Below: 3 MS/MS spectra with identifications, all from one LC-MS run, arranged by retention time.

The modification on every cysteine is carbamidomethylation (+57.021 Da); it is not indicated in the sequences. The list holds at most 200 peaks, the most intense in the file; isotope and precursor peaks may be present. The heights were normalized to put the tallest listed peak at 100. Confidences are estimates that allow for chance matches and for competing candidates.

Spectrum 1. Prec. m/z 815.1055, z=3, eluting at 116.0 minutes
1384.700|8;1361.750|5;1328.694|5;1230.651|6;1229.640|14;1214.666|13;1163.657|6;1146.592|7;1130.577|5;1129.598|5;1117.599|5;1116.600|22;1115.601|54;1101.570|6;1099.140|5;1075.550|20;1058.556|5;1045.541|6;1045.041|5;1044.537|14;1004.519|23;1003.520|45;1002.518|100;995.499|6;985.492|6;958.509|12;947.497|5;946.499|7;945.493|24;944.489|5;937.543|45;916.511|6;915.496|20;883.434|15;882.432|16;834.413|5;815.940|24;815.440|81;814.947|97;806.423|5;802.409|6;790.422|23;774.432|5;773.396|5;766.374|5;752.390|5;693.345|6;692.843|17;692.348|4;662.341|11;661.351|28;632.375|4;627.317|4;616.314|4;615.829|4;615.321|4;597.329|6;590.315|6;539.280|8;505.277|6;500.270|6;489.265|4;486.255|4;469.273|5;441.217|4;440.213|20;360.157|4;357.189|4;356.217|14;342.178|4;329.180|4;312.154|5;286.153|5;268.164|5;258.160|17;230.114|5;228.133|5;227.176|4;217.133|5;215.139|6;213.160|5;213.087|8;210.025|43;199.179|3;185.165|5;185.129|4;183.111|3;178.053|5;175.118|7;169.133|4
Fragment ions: 489.265 y5, 590.315 y6, 661.351 y7, 774.432 y8, 945.493 y10, 1115.601 y12, 1214.666 y13, 286.153 b2, 790.422 b6, 1101.570 b9, 1229.640 b10, 615.321 b10²⁺, 1328.694 b11, 773.396 b6-NH3, 258.160 a2, 185.129 IA internal, 185.165 VI-CO internal, 213.087 PD internal, 213.160 VI internal, 228.133 VQ internal, 230.114 QT internal, 312.154 PDV internal, 342.178 IGGN internal, 360.157 FPD internal, 440.213 PDVQ internal, 505.277 KQTF internal, 539.280 PDVQV internal, 441.217 PDVQ internal+i, 946.499 y10+i, 947.497 y10+2i, 1116.600 y12+i, 1117.599 y12+2i, 1230.651 b10+i
Proposed peptide: WVKQTFPDVQVIGGNIATAEAAK (0.99)

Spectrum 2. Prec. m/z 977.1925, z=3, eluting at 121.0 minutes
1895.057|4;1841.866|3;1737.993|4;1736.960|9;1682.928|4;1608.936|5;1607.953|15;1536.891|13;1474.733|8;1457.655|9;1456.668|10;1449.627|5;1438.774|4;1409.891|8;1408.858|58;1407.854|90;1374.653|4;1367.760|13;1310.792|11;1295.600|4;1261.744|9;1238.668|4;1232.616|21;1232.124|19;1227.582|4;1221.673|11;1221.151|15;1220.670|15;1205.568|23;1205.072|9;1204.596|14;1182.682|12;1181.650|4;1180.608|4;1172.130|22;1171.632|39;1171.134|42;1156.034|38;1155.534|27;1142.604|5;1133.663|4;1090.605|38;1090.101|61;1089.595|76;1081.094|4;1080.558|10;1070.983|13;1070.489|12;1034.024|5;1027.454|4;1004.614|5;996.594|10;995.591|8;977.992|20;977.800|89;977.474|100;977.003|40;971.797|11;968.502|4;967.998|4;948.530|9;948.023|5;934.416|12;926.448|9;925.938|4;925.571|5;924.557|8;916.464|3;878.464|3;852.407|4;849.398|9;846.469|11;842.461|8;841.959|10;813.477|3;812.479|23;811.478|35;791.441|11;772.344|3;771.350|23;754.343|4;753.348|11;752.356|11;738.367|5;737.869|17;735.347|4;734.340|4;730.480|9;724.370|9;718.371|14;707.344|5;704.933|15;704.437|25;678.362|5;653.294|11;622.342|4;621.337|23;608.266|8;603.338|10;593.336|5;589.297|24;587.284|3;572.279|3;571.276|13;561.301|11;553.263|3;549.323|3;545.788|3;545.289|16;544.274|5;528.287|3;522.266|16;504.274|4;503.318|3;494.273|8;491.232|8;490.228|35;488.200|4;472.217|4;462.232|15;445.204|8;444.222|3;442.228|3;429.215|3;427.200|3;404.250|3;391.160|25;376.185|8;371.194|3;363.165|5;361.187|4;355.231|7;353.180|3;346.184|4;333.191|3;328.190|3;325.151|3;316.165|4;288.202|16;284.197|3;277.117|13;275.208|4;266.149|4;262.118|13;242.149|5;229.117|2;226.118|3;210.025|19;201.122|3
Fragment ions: 275.208 y2, 404.250 y3, 503.318 y4, 730.480 y6, 1310.792 y12, 1407.854 y13, 704.437 y13²⁺, 1536.891 y14, 1607.953 y15, 1736.960 y16, 1895.057 y18, 948.023 y18²⁺, 1089.595 y21²⁺, 1171.134 y22²⁺, 1220.670 y23²⁺, 262.118 b3, 391.160 b4, 490.228 b5, 589.297 b6, 752.356 b7, 849.398 b8, 549.323 y10-NH3²⁺, 1081.094 y21-NH3²⁺, 472.217 b5-H2O, 571.276 b6-H2O, 734.340 b7-H2O, 363.165 a4, 462.232 a5, 561.301 a6, 724.370 a7, 371.194 PSVS internal, 376.185 FEV internal, 442.228 PSVSA internal, 491.232 b5+i, 572.279 b6-H2O+i, 704.933 y13²⁺+i, 948.530 y18²⁺+i, 1090.101 y21²⁺+i, 1090.605 y21²⁺+2i, 1171.632 y22²⁺+i, 1172.130 y22²⁺+2i, 1408.858 y13+i
Proposed peptide: GGFEVVYPSVSAEAEPPVAVVDKVVEKK (0.99)
Probable second peptide in the scan: VGIDHVGISSDFNDGGGVDGWKDVSEIR [z=3] - 288.202 y2, 504.274 y4, 522.266 b5, 621.337 b6, 718.371 y6, 791.441 b8, 846.469 y7, 1204.596 y10, 1456.668 b14, 1474.733 y14

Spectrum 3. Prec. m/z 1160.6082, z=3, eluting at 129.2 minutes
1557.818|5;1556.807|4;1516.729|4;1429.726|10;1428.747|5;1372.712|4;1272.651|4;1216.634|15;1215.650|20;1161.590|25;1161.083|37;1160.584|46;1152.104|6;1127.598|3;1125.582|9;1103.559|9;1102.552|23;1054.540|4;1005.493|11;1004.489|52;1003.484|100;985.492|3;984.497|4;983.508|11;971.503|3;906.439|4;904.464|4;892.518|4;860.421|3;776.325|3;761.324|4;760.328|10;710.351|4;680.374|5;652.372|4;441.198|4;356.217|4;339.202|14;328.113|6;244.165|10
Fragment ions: 244.165 y2, 906.439 y7, 1003.484 y8, 1102.552 y9, 1215.650 y10, 1428.747 y13, 1556.807 y15, 356.217 b3, 983.508 b9, 1054.540 b10, 1125.582 b11, 1272.651 b12, 339.202 PIQ internal, 760.328 PPDTYW internal, 1004.489 y8+i, 1005.493 y8+2i, 1103.559 y9+i, 1557.818 y15+i
Proposed peptide: ILEVGEENVAAFIAEPIQGAGGVIVPPDTYWPK (0.90)

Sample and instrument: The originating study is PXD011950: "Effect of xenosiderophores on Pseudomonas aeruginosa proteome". Sample source (organism): Pseudomonas aeruginosa PAO1. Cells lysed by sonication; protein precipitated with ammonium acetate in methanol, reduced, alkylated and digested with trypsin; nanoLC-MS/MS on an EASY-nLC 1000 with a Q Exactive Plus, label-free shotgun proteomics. Experimental condition: strain: PAO1; material: cell lysate; medium: iron-starvation medium. Proteolysis was carried out with trypsin.